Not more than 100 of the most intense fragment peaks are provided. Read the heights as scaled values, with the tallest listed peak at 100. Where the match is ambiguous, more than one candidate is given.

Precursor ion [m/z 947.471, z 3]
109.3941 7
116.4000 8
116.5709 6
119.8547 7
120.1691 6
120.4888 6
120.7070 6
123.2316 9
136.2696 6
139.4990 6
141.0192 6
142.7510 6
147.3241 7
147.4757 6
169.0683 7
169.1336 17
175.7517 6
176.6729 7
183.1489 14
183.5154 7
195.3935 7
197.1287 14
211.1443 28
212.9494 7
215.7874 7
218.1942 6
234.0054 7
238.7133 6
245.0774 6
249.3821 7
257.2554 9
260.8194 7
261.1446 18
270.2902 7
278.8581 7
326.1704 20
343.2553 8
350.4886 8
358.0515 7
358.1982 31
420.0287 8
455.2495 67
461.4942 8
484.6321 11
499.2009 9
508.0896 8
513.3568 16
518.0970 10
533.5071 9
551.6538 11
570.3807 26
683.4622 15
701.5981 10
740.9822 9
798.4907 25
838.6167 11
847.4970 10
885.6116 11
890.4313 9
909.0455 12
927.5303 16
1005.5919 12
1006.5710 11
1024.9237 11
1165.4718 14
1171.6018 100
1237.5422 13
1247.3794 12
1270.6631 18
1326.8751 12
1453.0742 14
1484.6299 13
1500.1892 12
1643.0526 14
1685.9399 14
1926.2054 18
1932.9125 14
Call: [TMT6plex]-LGLGIDEEDVPVEQATTEEMPPLE [90%]
Chemical formula: C120[13C]4H199N26[15N]O46S; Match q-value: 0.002; Protein match: Heat shock protein 90 (hsp90-2, C0Z203); Residues: 686-709; Taxon: Mytilus galloprovincialis; Precursor neutral mass: 2839.391 Da; Order not fixed by the main ion series: G2-L3, E8-D9, P11-M20, L23-E24
Ion assignments: y2 at 261.1446, y3 at 358.1982, y4 at 455.2495, b1 at 343.2553, b3 at 513.3568, b4 at 570.3807, b5 at 683.4622, b6 at 798.4907, b7 at 927.5303, b9 at 1171.6018, b10 at 1270.6631, int(PVE) at 326.1704

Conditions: Species: Mytilus galloprovincialis. The sample: material: oocytes; multiplexed conditions: seawater control, DMSO 1.5 M, ethylene glycol 1.5 M, each cryoprotectant with flash freezing or monitored slow freezing; fraction: 1. The protease here was trypsin. The mass spectrometer was LTQ Orbitrap Elite.